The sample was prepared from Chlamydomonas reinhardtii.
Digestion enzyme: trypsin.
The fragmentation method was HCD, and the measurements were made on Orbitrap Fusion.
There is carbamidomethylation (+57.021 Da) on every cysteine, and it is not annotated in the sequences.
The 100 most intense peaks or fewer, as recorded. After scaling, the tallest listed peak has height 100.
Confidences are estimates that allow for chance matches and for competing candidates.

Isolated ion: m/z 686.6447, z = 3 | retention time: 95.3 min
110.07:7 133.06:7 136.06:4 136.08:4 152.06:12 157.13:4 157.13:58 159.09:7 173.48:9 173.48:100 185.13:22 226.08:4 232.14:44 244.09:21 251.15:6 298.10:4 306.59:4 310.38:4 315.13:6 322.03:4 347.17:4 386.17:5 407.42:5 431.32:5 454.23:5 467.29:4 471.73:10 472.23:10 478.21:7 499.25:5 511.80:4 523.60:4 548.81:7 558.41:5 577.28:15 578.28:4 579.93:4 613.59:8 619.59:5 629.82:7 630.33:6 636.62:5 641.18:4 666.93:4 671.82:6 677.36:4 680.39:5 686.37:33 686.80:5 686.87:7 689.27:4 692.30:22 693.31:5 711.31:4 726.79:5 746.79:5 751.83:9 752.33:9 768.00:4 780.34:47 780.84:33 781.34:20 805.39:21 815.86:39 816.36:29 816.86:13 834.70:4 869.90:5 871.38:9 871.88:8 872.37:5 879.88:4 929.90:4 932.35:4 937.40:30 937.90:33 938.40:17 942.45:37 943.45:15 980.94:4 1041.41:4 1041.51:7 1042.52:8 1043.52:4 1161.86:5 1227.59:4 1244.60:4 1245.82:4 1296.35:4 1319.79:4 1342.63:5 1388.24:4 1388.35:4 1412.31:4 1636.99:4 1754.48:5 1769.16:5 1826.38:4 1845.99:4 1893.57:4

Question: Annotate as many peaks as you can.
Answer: 232.14 y2, 347.17 y3, 478.21 y4, 577.28 y5, 692.30 y6, 805.39 y7, 942.45 y8, 471.73 y8++, 1041.51 y9, 1227.59 y10, 1342.63 y11, 671.82 y11++, 751.83 y12++, 780.34 y13++, 815.86 y14++, 879.88 y15++, 937.40 y16++, 185.13 b2, 499.25 b5, 871.38 y15-NH3++, 157.13 a2, 244.09 int(DQ), 251.15 int(HI), 315.13 int(DQA), 110.07 Imm-H, 159.09 Imm-W, 472.23 y8++ iso1, 578.28 y5 iso1, 693.31 y6 iso1, 752.33 y12++ iso1, 780.84 y13++ iso1, 781.34 y13++ iso2, 816.36 y14++ iso1, 816.86 y14++ iso2, 871.88 y15-NH3++ iso1, 872.37 y15-NH3++ iso2, 937.90 y16++ iso1, 938.40 y16++ iso2, 943.45 y8 iso1, 1042.52 y9 iso1, 1043.52 y9 iso2

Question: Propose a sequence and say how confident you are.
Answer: AIDQAGCDWVHIDVMDGR
Est. probability: 0.99
Alternatives: -

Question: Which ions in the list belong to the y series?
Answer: y2, y3, y4, y5, y6, y7, y8, y9, y10, y11, y12, y13, y14, y15 and y16.

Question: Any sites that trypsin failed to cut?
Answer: Missed cleavages: none.

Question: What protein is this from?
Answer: Ribulose-phosphate 3-epimerase (CHLRE_12g511900v5, A8IKW6), residues 62 to 79.

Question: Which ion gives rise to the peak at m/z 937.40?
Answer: mz=937.40; ion=y16++; description=the last 16 residues (DQAGCDWVHIDVMDGR), charge 2+